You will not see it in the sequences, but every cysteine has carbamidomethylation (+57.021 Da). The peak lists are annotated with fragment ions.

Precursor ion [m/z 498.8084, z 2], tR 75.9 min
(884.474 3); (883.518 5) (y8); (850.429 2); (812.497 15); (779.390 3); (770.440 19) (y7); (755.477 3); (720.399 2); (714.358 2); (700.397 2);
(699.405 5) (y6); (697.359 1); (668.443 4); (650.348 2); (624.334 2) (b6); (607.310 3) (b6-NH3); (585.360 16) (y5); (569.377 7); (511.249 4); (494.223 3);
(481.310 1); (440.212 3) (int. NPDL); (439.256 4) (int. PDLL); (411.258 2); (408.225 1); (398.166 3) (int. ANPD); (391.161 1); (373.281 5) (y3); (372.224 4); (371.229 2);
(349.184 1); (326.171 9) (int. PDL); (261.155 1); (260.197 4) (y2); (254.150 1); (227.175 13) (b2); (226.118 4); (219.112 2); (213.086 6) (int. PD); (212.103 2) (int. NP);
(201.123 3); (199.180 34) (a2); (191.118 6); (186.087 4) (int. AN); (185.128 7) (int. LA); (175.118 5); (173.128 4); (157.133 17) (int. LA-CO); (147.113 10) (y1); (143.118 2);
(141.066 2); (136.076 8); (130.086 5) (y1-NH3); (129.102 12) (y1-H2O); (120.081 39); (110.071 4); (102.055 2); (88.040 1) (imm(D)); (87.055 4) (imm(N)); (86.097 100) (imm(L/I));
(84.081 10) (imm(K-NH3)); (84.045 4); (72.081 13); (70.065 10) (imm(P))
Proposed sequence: LLANPDLLK (99%)
Mods: none
Formula: C46H81N11O13
Mass error: +0.7 ppm
Matched intensity: 66%
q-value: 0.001
From protein: FAS1 domain-containing protein (MEDL_61382, A0A8S3V683)
Position in protein: 214-222
Order not fixed by the main ion series: P5-D6

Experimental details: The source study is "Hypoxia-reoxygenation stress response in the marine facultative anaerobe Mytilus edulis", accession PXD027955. The sample comes from Mytilus edulis. Conditions of this sample: material: digestive gland mitochondria; extract: phosphoprotein enrichment; treatment: normoxic control. The digest was prepared with trypsin. Spectrometer: Q Exactive.